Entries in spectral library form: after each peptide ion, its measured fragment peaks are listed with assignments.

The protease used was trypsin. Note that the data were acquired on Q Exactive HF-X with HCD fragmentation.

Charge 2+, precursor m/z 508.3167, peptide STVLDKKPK
101.072[17]
109.150[14]
110.073[25]
111.067[14]
112.106[17]
112.466[13]
117.911[15]
122.191[15]
129.104[95] y1-H2O
136.064[79]
136.074[17]
159.115[100]
161.095[24] a2
171.079[17] b2-H2O
173.097[15]
187.109[39]
189.089[37] b2
217.401[31]
226.158[17] y2-H2O
229.781[17]
230.113[16]
244.135[16]
244.168[46] y2
267.114[41]
270.149[74] b3-H2O
284.145[20]
288.159[19] b3
300.907[16]
300.940[66]
307.185[42]
332.401[16]
350.268[15]
362.185[19]
380.200[21]
406.734[15]
414.274[30] y7(2+)
419.062[19]
419.122[35]
494.237[17]
499.314[29] precursor-H2O(2+)
499.812[30] precursor-H2O(2+)+i
500.361[25] y4
615.390[35] y5
672.384[18]
728.478[53] y6
729.470[25]
736.292[15]
761.840[17]
827.547[20] y7
830.441[53]
982.106[16]
Match confidence: 99%